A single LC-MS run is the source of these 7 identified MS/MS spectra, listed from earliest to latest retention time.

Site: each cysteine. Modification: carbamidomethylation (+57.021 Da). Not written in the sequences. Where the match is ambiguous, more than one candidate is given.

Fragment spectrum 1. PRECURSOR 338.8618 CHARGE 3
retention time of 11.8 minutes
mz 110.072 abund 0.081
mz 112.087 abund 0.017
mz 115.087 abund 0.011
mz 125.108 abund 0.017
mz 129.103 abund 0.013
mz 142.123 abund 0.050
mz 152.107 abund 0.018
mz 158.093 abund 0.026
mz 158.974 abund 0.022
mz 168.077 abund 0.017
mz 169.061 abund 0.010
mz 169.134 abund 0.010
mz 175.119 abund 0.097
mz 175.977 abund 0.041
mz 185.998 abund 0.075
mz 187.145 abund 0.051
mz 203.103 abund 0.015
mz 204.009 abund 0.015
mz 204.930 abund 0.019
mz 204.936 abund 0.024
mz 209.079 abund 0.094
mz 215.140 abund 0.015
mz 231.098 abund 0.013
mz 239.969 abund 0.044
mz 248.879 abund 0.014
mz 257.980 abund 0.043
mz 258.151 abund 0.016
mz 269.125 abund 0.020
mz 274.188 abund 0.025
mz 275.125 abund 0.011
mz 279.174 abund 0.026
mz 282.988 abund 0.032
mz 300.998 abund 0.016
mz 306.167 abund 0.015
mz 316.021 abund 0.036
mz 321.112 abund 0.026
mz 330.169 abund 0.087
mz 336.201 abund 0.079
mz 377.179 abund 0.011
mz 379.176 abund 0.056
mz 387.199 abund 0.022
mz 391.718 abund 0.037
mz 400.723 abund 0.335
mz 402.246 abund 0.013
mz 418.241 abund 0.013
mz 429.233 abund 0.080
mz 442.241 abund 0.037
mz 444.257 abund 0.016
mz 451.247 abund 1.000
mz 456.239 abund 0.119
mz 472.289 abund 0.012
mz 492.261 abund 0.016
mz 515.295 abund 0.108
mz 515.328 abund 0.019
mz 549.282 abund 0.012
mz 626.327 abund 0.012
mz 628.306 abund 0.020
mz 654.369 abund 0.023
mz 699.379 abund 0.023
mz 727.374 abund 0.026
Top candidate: LTERPSGVR (very strong, 99%)
PTMs: none; Molecular formula: C42H75N15O14; Protein: Putative exonuclease GOR (REXO1L1P, Q8IX06); Stretches of unproven order: S6-G7
What each peak is: 112.087 -> imm(R-NH3), 158.093 -> y1-NH3, 175.119 -> y1, 187.145 -> a2, 203.103 -> int TE-CO, 215.140 -> b2, 231.098 -> int TE, 258.151 -> y5^2, 274.188 -> y2, 336.201 -> y6^2, 387.199 -> int TER, 391.718 -> y7-H2O^2, 400.723 -> y7^2, 418.241 -> y4, 442.241 -> y8-H2O^2, 451.247 -> y8^2, 515.295 -> y5, 654.369 -> y6-NH3

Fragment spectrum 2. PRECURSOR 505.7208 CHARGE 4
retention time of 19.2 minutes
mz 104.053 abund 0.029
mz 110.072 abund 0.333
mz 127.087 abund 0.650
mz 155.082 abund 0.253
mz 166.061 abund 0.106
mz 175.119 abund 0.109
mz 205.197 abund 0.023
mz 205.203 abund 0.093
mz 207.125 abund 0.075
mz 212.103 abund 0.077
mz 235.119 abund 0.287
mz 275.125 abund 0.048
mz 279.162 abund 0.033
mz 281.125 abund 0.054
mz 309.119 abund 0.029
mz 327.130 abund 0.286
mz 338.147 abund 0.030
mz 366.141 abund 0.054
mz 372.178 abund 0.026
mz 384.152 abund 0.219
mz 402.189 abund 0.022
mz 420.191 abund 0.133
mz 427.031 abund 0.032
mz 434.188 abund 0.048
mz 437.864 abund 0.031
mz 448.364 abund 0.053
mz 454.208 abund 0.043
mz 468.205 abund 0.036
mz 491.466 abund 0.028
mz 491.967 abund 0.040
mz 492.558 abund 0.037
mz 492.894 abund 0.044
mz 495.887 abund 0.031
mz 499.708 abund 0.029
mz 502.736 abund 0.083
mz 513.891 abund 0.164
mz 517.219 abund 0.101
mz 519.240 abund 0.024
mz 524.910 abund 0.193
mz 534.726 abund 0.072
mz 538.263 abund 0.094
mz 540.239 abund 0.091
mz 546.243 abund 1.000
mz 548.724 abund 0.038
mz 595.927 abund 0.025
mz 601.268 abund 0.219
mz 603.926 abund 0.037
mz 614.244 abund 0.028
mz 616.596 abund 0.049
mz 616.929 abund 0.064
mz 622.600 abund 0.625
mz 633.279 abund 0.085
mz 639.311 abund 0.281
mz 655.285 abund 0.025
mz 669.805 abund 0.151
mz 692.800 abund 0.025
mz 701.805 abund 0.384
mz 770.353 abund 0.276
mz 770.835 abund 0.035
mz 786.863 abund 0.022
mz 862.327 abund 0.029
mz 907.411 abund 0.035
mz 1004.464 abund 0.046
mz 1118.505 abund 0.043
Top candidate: GPGGDPHHM[Oxidation]NPHMTFSER (very strong, 99%)
PTMs: oxidation on M9; Molecular formula: C84H122N28O27S2; Protein: Transcription factor 20 (TCF20, Q9UGU0); Stretches of unproven order: G4-D5, F15-E17
What each peak is: 104.053 -> imm(M), 110.072 -> imm(H), 127.087 -> a2, 155.082 -> b2, 175.119 -> y1, 207.125 -> int PH-CO, 212.103 -> b3, 235.119 -> int PH, 275.125 -> int HH, 327.130 -> int PGGD, 366.141 -> b5-H2O, 372.178 -> int PHH, 384.152 -> b5, 454.208 -> y7^2, 468.205 -> y11^3, 491.466 -> y17^4, 502.736 -> y8^2, 513.891 -> y12^3, 538.263 -> y4, 546.243 -> y13^3, 622.600 -> y16^3, 633.279 -> y10^2, 639.311 -> y5, 669.805 -> y11-CH4SO^2, 692.800 -> y11-H2O^2, 701.805 -> y11^2, 770.353 -> y6, 907.411 -> y7, 1004.464 -> y8, 1118.505 -> y9

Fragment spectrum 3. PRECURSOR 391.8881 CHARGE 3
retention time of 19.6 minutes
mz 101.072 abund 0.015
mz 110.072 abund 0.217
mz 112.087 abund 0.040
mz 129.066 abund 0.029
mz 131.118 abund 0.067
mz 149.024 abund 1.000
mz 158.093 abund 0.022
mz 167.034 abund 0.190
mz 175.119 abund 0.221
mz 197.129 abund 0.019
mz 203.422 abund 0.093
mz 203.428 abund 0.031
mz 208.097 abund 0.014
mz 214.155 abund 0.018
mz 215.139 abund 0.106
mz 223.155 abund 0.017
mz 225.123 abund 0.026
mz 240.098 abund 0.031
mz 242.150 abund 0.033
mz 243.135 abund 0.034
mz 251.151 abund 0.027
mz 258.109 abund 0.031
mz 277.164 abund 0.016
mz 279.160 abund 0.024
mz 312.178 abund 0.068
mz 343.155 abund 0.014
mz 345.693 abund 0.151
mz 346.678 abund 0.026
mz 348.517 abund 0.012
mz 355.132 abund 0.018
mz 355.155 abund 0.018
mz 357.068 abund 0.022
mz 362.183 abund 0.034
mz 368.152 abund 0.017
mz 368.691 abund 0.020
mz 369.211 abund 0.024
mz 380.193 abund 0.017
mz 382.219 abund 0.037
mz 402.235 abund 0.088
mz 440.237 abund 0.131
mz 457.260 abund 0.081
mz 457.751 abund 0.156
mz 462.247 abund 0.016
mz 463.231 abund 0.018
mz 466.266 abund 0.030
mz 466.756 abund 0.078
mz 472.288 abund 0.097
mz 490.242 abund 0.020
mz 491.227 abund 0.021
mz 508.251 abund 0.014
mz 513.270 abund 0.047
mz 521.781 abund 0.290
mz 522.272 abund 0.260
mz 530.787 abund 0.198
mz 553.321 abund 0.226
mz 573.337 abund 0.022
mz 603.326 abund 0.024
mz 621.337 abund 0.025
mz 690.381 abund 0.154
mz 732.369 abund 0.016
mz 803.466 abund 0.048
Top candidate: LQQ[Deamidated]LHLQHR (strong, 85%) or LQ[Deamidated]QLHLQHR (very weak, 10%)
These differ only in where the modification sits.
PTMs: deamidation on Q3; Molecular formula: C51H84N18O14; Protein: BMP-2-inducible protein kinase (BMP2K, Q9NSY1); Stretches of unproven order: none
What each peak is (first sequence): 101.072 -> imm(Q), 110.072 -> imm(H), 112.087 -> imm(R-NH3), 158.093 -> y1-NH3, 175.119 -> y1, 214.155 -> a2, 215.139 -> int Q[Deamidated]L-CO, 223.155 -> int LH-CO, 225.123 -> b2-NH3, 242.150 -> b2, 243.135 -> int Q[Deamidated]L, 251.151 -> int LH, 258.109 -> int QQ[Deamidated], 277.164 -> y4^2, 312.178 -> y2, 345.693 -> y5^2, 380.193 -> int Q[Deamidated]LH, 402.235 -> y6^2, 440.237 -> y3, 466.266 -> b4-H2O, 466.756 -> y7^2, 508.251 -> int QQ[Deamidated]LH, 522.272 -> y8-NH3^2, 530.787 -> y8^2, 553.321 -> y4, 603.326 -> b5-H2O, 621.337 -> b5, 690.381 -> y5, 803.466 -> y6

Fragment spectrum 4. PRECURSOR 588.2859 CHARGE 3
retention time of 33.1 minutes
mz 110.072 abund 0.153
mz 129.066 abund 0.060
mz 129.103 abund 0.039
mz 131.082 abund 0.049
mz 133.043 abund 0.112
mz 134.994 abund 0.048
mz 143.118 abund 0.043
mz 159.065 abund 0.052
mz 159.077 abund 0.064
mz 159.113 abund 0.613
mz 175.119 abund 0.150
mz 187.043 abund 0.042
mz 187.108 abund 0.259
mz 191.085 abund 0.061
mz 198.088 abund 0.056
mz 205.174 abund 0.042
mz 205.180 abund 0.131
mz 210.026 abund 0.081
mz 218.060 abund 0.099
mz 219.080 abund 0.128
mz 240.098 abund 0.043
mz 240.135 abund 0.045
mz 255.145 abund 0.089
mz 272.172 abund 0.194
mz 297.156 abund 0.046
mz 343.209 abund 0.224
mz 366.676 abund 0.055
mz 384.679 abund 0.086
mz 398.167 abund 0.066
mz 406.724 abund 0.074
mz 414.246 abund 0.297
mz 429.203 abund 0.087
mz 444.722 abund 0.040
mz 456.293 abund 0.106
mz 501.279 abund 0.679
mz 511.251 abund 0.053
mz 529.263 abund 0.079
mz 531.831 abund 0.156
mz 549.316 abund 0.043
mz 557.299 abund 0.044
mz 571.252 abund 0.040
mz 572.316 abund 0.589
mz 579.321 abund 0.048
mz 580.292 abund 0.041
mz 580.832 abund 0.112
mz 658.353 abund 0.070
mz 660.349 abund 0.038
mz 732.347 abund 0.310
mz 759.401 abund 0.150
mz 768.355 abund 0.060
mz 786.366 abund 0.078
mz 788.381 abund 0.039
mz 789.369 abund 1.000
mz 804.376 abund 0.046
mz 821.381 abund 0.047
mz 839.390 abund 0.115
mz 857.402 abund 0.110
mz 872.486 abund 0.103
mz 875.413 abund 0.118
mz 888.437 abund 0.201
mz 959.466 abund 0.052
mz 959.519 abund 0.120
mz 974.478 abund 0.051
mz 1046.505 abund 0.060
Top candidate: SVGDGLSTSAVGCASAAPR (very strong, 99%)
PTMs: only the fixed ones; Molecular formula: C70H119N23O28S; Protein: DNA excision repair protein ERCC-6 (ERCC6, Q03468); Stretches of unproven order: S1-V2, G3-L6, S7-T8
What each peak is: 131.082 -> int SA-CO, 133.043 -> imm(C(cam)), 159.077 -> int SA, 159.113 -> a2, 175.119 -> y1, 187.108 -> b2, 218.060 -> int GC, 240.135 -> int AAP, 255.145 -> y2-NH3, 272.172 -> y2, 343.209 -> y3, 366.676 -> y7^2, 398.167 -> b5-H2O, 414.246 -> y4, 444.722 -> y9^2, 501.279 -> y5, 511.251 -> b6-H2O, 529.263 -> b6, 572.316 -> y6, 732.347 -> y7, 786.366 -> b9-H2O, 789.369 -> y8, 804.376 -> b9, 857.402 -> b10-H2O, 875.413 -> b10, 888.437 -> y9, 959.466 -> y10, 974.478 -> b11, 1046.505 -> y11

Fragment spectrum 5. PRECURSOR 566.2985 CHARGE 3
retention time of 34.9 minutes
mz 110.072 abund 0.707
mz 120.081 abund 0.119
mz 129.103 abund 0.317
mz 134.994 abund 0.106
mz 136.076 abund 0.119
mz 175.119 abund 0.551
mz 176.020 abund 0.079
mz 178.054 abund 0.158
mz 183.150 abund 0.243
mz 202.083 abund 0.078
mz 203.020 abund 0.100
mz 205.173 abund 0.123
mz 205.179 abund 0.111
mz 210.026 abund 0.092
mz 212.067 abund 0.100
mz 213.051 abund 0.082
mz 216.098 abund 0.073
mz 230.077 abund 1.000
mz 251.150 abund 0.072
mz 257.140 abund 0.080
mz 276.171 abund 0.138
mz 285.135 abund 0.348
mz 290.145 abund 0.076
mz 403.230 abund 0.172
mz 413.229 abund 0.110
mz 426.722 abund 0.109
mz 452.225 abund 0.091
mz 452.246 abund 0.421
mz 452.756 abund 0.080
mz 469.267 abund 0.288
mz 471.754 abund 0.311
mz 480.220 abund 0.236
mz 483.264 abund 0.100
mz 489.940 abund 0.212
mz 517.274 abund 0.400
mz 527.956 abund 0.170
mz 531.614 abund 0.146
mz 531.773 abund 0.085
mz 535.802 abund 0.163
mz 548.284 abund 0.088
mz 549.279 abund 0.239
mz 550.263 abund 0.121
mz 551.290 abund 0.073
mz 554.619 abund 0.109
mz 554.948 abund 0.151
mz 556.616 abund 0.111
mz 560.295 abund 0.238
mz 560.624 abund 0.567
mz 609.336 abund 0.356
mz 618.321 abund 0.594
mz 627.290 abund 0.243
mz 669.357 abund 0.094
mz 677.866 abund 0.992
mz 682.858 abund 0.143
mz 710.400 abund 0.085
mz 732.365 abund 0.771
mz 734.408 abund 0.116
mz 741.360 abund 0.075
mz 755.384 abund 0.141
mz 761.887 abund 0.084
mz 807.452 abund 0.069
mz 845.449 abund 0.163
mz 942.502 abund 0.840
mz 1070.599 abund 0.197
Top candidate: DNIHFKPINTNLDR (very strong, 99%)
PTMs: none; Molecular formula: C74H117N23O23; Protein: Zinc finger protein 280B (ZNF280B, Q86YH2); Stretches of unproven order: none
What each peak is: 110.072 -> imm(H), 120.081 -> imm(F), 175.119 -> y1, 202.083 -> a2, 212.067 -> b2-H2O, 213.051 -> b2-NH3, 216.098 -> int NT, 230.077 -> b2, 251.150 -> int IH, 257.140 -> int HF-CO, 276.171 -> int FK, 285.135 -> int HF, 290.145 -> y2, 403.230 -> y3, 413.229 -> int HFK, 426.722 -> b7^2, 452.225 -> a4, 452.246 -> y11^3, 471.754 -> y8^2, 480.220 -> b4, 483.264 -> b8^2, 489.940 -> y12^3, 517.274 -> y4, 527.956 -> y13^3, 531.773 -> b9-NH3^2, 535.802 -> y9^2, 560.295 -> precursor-H2O^3, 560.624 -> precursor-NH3^3, 609.336 -> y10^2, 618.321 -> y5, 627.290 -> b5, 669.357 -> y11-NH3^2, 677.866 -> y11^2, 732.365 -> y6, 734.408 -> y12^2, 755.384 -> b6, 761.887 -> b13^2, 845.449 -> y7, 942.502 -> y8, 1070.599 -> y9

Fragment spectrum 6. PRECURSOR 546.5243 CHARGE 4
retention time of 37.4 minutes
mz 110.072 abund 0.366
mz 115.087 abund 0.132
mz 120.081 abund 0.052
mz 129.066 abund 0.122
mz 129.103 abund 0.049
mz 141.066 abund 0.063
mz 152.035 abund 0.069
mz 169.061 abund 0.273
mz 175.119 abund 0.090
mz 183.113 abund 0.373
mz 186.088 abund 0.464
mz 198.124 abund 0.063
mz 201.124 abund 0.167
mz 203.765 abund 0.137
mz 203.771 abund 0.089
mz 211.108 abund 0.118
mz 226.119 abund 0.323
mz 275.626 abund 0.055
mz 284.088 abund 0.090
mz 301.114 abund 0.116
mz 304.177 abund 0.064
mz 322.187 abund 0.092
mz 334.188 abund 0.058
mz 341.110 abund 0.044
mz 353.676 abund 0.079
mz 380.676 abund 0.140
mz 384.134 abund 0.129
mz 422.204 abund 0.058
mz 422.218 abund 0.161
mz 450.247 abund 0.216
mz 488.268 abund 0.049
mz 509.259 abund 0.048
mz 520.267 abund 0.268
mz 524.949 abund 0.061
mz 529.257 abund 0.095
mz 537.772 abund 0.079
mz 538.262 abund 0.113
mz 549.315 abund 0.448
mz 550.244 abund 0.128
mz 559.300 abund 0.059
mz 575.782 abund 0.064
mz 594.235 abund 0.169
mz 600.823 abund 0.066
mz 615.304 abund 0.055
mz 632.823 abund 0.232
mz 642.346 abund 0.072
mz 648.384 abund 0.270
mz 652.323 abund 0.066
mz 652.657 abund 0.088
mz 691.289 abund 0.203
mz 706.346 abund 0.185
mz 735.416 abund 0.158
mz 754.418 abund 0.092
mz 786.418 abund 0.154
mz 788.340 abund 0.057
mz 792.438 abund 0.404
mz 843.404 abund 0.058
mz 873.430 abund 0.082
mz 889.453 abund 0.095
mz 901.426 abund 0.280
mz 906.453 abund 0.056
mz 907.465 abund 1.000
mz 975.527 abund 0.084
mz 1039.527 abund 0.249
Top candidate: EVDMHPPLPQPVHPDVTM[Oxidation]K (strong, 90%)
PTMs: oxidation on M18; Molecular formula: C96H151N25O29S2; Protein: E3 SUMO-protein ligase PIAS3 (PIAS3, Q9Y6X2); Stretches of unproven order: E1-V2, D3-H5, P6-L8, P9-Q10, P11-V12, P14-K19
What each peak is: 110.072 -> imm(H), 129.103 -> y1-H2O, 201.124 -> a2, 211.108 -> b2-H2O, 334.188 -> int PVH, 353.676 -> y6^2, 384.134 -> int DMH, 422.204 -> y7^2, 422.218 -> y11^3, 488.268 -> y9-CH4SO^2, 520.267 -> y9^2, 559.300 -> int PQPVH, 575.782 -> y10-NH3^2, 594.235 -> b5-H2O, 600.823 -> y11-CH4SO^2, 632.823 -> y11^2, 642.346 -> y6-CH4SO, 652.323 -> y17^3, 652.657 -> y17^3+i, 691.289 -> b6-H2O, 706.346 -> y6, 754.418 -> y14-CH4SO^2, 786.418 -> y14^2, 788.340 -> b7-H2O, 843.404 -> y7, 901.426 -> b8-H2O, 975.527 -> y9-CH4SO, 1039.527 -> y9

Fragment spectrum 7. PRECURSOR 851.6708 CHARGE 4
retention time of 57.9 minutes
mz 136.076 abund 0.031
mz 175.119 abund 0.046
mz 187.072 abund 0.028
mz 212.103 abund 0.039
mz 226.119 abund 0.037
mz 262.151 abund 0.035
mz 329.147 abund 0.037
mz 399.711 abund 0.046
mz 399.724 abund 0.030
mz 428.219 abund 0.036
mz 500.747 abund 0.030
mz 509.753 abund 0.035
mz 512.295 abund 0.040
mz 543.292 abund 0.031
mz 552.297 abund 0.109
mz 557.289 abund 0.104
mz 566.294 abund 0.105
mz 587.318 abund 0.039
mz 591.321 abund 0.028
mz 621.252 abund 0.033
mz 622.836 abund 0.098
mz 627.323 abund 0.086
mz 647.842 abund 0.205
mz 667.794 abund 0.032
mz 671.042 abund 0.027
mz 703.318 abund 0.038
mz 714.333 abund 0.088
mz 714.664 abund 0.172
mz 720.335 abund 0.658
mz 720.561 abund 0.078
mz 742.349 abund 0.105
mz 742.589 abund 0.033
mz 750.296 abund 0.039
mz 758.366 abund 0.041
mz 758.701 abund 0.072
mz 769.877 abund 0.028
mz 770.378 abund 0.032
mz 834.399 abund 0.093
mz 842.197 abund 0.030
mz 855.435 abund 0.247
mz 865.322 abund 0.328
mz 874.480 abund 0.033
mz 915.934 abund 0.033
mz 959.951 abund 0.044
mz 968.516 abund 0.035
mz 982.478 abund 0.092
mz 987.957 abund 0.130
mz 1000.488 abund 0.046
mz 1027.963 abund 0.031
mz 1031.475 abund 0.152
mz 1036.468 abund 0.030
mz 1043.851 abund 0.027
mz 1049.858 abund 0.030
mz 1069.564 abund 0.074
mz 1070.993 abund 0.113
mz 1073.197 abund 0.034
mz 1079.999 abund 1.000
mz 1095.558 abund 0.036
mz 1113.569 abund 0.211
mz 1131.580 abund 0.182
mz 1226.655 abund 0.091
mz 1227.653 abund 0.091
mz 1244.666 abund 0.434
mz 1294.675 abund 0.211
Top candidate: EGAPTQHPLSLLPSGSYEEDPQTILDDHLSR picked at isotope +1 (strong, 90%)
PTMs: none; Molecular formula: C147H228N40O53; Protein: Axin-2 (AXIN2, Q9Y2T1); Stretches of unproven order: E1-G2, A3-S10, G15-S16, E19-D20, P21-Q22, H28-L29
What each peak is: 136.076 -> imm(Y), 175.119 -> y1, 187.072 -> b2, 226.119 -> int PQ, 262.151 -> y2, 329.147 -> int PSGS, 428.219 -> y7^2, 500.747 -> b10-H2O^2, 509.753 -> b10^2, 512.295 -> y4, 557.289 -> b11-H2O^2, 566.294 -> b11^2, 621.252 -> int PSGSYE, 622.836 -> b12^2, 627.323 -> y5, 647.842 -> y11^2, 703.318 -> b7-H2O, 720.335 -> y19^3, 742.349 -> y6, 769.877 -> y13^2, 770.378 -> y13^2+i, 834.399 -> y14^2, 855.435 -> y7, 915.934 -> y15^2, 968.516 -> y8, 987.957 -> y17^2, 1000.488 -> b10-H2O, 1031.475 -> y18^2, 1069.564 -> y9, 1070.993 -> y19-H2O^2, 1079.999 -> y19^2, 1113.569 -> b11-H2O, 1131.580 -> b11, 1226.655 -> b12-H2O, 1227.653 -> b12-H2O+i, 1244.666 -> b12, 1294.675 -> y11

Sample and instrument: The material is from Homo sapiens. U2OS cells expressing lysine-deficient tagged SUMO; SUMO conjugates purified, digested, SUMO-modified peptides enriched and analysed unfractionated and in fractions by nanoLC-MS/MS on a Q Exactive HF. Recorded for this sample: strain: U2OS; material: cells; method: Q Exactive HF; fraction: F2. The digestion used trypsin. Spectra were acquired by HCD fragmentation.